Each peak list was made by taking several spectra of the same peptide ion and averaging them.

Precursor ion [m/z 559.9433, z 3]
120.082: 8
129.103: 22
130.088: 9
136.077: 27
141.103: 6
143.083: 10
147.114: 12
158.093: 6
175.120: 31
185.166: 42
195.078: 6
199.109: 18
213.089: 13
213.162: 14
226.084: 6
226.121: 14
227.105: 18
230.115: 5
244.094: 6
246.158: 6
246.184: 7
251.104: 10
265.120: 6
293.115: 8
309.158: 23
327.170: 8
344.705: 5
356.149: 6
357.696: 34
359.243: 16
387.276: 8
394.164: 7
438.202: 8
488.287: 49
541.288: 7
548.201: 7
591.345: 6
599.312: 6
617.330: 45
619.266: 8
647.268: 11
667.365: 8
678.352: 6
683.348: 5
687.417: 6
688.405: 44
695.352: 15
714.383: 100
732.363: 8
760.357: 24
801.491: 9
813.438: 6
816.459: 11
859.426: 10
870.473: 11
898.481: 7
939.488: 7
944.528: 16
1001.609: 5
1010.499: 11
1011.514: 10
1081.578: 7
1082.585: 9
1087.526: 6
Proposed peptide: VLYEM[Carbamidomethyl]DGVPEELAR
P(correct): 75%
Alternative assignments: VLYE[Carbamidomethyl]MDGVPEELAR (prob. 10%); VLYEMD[Carbamidomethyl]GVPEELAR (prob. 5%); [Carbamidomethyl]-VLYEMDGVPEELAR (prob. 5%)
The fragments leave the site open.
Protein: Large ribosomal subunit protein uL16 (rplP, P0ADY7)
Position in protein: 101-114
Protein's organism: Escherichia coli
Assignments (first sequence):
y6	714.383
y4	488.287
y5	617.330
a2	185.166
y6²⁺	357.696
y1	175.120
immonium Y	136.077
internal PE-CO	199.109
internal PE	227.105
y3	359.243
b2	213.162
y8	870.473
internal YE	293.115
internal PEE	356.149
y2	246.158
internal YE-CO	265.120
y1-NH3	158.093

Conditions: Origin (species): Escherichia coli. Fragmentation by HCD.